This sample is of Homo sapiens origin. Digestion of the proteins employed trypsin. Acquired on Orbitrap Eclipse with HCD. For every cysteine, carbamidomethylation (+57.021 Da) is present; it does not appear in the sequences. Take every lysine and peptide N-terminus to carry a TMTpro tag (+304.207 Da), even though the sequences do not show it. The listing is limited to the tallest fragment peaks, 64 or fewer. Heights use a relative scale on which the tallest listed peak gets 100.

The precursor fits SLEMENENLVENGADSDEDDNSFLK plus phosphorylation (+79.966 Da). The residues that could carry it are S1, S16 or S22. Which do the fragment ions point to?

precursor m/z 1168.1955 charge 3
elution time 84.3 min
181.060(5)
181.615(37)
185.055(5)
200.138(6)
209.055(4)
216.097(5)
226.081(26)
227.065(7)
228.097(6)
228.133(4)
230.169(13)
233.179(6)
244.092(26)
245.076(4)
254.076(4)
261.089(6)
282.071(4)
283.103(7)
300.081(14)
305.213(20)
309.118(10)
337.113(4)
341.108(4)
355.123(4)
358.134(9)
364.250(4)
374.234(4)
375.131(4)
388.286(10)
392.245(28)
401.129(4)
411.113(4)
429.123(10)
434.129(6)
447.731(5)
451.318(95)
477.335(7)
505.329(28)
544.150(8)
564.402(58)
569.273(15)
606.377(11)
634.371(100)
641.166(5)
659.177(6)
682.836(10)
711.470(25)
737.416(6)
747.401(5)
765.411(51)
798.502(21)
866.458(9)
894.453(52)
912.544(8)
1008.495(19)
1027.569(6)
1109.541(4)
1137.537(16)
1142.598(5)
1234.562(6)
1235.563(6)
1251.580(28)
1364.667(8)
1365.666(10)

With the modification at S16, the peptide reads SLEMENENLVENGADS[+79.9663]DEDDNSFLK. The signal assigned to y4+ at 798.502, y5+ at 912.544 and y6+ at 1027.569 is compatible with S16 and not with S22. The evidence from b3+ at 634.371, b4+ at 765.411 and b5+ at 894.453 fits S16 and not S1.

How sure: 0.99
Explained peaks: b3+ = 634.371, y1+ = 451.318, y2+ = 564.402, b5+ = 894.453, b4+ = 765.411, b8+ = 1251.580, b2+ = 505.329, b1+ = 392.245, int EN-H2O = 226.081, int EN = 244.092, y3+ = 711.470, y4+ = 798.502, intact tag = 305.213, b6+ = 1008.495, b7+ = 1137.537, a3+ = 606.377, b9+ isotope = 1365.666, int NEN = 358.134, a5+ = 866.458, b9+ = 1364.667, y5+ = 912.544, a2+ = 477.335, int DE-H2O = 227.065, b8-NH3+ isotope = 1235.563, a4+ = 737.416, y6+ = 1027.569, int NL-CO = 200.138, b8-NH3+ = 1234.562, int EM = 261.089, int EN-CO = 216.097, y7+ = 1142.598, b4-H2O+ = 747.401, int DE = 245.076, a7+ = 1109.541, int MEN = 375.131, int NL = 228.133, a1+ = 364.250